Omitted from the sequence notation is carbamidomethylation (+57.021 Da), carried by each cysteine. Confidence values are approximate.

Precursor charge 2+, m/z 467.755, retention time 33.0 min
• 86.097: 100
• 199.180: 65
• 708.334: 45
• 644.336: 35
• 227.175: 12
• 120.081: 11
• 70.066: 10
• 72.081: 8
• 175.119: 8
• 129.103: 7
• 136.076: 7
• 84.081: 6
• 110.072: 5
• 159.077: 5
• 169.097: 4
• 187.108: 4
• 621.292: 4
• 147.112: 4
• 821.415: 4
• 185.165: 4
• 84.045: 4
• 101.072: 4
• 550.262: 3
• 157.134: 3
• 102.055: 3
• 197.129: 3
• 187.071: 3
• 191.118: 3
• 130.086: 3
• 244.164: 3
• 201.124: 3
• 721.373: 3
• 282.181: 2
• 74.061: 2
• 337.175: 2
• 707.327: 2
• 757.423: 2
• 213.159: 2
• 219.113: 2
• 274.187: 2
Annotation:
175.119  y1 +R
274.187  y2 +V
550.262  y4 +EM[Oxidation]
621.292  y5 +A
708.334  y6 +S
821.415  y7 +I
227.175  b2 +LI
644.336  y6-CH4SO
757.423  y7-CH4SO
199.180  a2
159.077  SA internal
201.124  IS internal
72.081  imm(V)
84.045  imm(E-H2O)
86.097  imm(L/I)
102.055  imm(E)
Shortlist:
* LISAEM[Oxidation]VR: near certain
Modifications: oxidation on M6; Monoisotopic mass: 933.4954 Da; Matched intensity: 75%; Bonds covered: 6 of 7; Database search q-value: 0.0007; Stretches of unproven order: E5-M6

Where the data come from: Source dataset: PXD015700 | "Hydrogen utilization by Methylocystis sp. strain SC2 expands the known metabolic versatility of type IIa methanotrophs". This sample is of Methylocystis hydrogenophila origin. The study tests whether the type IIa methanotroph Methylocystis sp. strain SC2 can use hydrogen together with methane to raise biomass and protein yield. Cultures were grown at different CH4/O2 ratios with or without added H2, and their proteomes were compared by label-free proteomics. Protein cleavage by trypsin. Spectrometer: Q Exactive.